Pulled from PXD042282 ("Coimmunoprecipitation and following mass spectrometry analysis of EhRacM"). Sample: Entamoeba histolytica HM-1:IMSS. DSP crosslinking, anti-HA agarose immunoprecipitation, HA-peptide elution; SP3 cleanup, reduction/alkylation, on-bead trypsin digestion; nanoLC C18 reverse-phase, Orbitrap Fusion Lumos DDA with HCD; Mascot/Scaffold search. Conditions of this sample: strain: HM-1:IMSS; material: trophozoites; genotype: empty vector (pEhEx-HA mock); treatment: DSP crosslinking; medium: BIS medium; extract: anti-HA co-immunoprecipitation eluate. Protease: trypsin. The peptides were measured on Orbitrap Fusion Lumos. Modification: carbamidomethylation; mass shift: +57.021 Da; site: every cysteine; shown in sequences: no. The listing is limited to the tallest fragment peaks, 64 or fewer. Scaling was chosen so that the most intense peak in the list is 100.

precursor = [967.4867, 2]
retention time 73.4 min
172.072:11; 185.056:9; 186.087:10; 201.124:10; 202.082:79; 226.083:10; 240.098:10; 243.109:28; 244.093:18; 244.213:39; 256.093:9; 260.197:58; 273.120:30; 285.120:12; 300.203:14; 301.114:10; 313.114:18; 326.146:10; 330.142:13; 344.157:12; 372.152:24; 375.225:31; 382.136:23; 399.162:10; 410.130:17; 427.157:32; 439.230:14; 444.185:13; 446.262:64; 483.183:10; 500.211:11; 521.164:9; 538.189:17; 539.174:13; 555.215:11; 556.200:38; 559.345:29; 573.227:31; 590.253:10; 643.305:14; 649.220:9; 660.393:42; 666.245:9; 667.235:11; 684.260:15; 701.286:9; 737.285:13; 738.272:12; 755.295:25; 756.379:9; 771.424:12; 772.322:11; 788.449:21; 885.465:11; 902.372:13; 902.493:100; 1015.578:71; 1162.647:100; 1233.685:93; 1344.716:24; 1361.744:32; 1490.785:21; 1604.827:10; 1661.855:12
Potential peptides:
1) SNAGNEQAFINQTIADIK - near certain
Mods: none
Chemical formula: C82H132N24O30
Precursor error: +2.4 ppm
Intensity explained: 80%
Bond coverage: 15 of 17
Matched peaks:
1162.647 y10
902.493 y8
1233.685 y11
202.082 b2
1015.578 y9
446.262 y4
260.197 y2
660.393 y6
556.200 b6-NH3
427.157 b5-NH3
1361.744 y12
375.225 y3
573.227 b6
273.120 b3
559.345 y5
243.109 internal NQ
755.295 b8-NH3
1344.716 y12-NH3
372.152 internal NEQ
1490.785 y13
788.449 y7
313.114 b4-NH3
244.093 internal NE
684.260 b7-NH3
330.142 b4
444.185 b5
902.372 b9-NH3
344.157 internal NQT
771.424 y7-NH3
1661.855 y15
772.322 b8
555.215 b6-H2O
172.072 internal GN
885.465 y8-NH3
226.083 internal NE-H2O
301.114 internal GNE
1604.827 y14
326.146 internal NQT-H2O
186.087 internal NA
701.286 b7
185.056 b2-NH3
256.093 b3-NH3